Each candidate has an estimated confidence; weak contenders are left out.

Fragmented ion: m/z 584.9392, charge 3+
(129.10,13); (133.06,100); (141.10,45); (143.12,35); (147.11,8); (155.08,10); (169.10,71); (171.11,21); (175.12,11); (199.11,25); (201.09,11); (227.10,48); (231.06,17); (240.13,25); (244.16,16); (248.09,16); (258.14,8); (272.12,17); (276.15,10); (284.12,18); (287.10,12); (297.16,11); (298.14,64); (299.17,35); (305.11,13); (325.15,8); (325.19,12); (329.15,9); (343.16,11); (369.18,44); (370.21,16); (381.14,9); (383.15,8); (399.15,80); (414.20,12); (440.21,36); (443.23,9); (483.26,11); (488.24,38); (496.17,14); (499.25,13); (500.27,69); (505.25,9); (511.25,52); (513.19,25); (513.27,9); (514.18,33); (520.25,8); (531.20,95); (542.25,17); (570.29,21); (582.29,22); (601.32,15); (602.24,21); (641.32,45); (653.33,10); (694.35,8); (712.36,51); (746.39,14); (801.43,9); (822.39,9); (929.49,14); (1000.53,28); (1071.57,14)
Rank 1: AVQAEAAAPAEAAAPEGDN - confident, 99%
Chemical formula: C72H113N21O30 | Bonds covered: 12 of 18 | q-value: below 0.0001 | Protein: Large ribosomal subunit protein uL3 (rplC, A1B027) | Taxon: Paracoccus denitrificans | Neutral mass: 1751.796 Da
Explained peaks: 133.06 y1, 248.09 y2, 305.11 y3, 531.20 y5, 602.24 y6, 171.11 b2, 299.17 b3, 370.21 b4, 499.25 b5, 570.29 b6, 641.32 b7, 712.36 b8, 231.06 y2-NH3, 287.10 y3-H2O, 513.19 y5-H2O, 514.18 y5-NH3, 694.35 b8-H2O, 143.12 a2, 240.13 internal AAP, 272.12 internal AEA, 284.12 internal PEG, 298.14 internal PAE, 329.15 internal QAE, 343.16 internal AEAA, 369.18 internal APAE, 399.15 internal PEGD, 440.21 internal PAEAA, 511.25 internal PAEAAA

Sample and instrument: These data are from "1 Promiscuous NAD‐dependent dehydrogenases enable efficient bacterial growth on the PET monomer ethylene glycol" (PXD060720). Species sampled: Paracoccus denitrificans SD1. Experimental condition: material: cells. Peptides were produced with trypsin as the protease. Fragmentation by HCD; spectra measured on Orbitrap Exploris 480.